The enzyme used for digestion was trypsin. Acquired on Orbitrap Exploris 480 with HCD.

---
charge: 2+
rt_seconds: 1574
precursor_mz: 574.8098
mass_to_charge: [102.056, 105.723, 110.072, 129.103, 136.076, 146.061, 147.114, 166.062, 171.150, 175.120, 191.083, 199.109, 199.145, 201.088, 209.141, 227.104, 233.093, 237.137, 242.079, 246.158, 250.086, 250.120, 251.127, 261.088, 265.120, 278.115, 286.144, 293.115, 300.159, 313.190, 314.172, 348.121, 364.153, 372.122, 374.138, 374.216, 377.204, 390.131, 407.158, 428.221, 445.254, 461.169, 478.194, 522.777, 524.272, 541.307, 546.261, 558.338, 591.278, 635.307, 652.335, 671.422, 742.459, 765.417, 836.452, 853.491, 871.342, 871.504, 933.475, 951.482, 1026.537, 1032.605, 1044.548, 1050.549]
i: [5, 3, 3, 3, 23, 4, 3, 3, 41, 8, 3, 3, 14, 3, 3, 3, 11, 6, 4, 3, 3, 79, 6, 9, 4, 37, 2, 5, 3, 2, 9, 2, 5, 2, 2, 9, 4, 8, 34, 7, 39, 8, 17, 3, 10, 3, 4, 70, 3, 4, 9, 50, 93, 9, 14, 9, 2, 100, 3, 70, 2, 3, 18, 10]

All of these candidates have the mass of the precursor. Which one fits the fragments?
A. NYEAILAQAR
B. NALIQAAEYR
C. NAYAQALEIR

Option A, NYEAILAQAR.

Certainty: 0.99
Fragment matches: Imm-E = 102.056 | Imm-Y = 136.076 | y1 = 175.120 | internal EA = 201.088 | y2 = 246.158 | a2 = 250.120 | b2-NH3 = 261.088 | internal YE-CO = 265.120 | b2 = 278.115 | internal YE = 293.115 | internal LAQ = 313.190 | internal EAI = 314.172 | internal YEA = 364.153 | y3 = 374.216 | b3-NH3 = 390.131 | b3 = 407.158 | y4 = 445.254 | b4-NH3 = 461.169 | b4 = 478.194 | y5-NH3 = 541.307 | y5 = 558.338 | b5 = 591.278 | y6 = 671.422 | y7 = 742.459 | y8-H2O = 853.491 | y8 = 871.504